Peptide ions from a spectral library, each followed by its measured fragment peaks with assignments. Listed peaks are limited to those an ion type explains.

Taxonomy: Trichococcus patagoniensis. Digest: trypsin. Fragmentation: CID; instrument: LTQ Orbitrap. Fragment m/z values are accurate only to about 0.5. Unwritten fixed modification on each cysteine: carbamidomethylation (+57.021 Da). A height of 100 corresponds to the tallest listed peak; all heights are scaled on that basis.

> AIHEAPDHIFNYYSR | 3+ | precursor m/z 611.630
[436.3,24] b(8)^2 | [450.9,5] b(4) | [492.6,13] b(9)^2 | [550.2,100] y(8)^2 | [656.1,5] y(10)^2
[691.8,18] y(11)^2 | [756.2,19] y(12)^2 | [825.0,18] y(13)^2 | [849.3,27] y(6) | [871.2,4] b(8)
[962.2,3] y(7)
How sure: 99%

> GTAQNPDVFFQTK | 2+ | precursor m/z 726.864
[340.2,12] b(4)-18 | [454.8,23] b(5)-17 | [471.9,9] b(5) | [523.0,39] y(4) | [670.3,42] y(5)
[717.8,55] prec-18^2 | [765.2,12] b(8)-18 | [766.3,22] b(8)-17 | [769.2,7] y(6) | [884.4,11] y(7)
[981.1,100] y(8) | [1059.3,8] b(10)-18 | [1095.5,48] y(9) | [1187.4,17] b(11)-18 | [1223.5,8] y(10)
[1289.4,7] b(12)-17
How sure: 99%

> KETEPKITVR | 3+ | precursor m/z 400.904
[357.2,79] b(6)^2 or y(6)^2 | [375.1,9] y(3) | [395.1,14] prec-18^3 | [488.2,100] b(4) or y(4) | [536.9,25] y(9)^2
How sure: 99%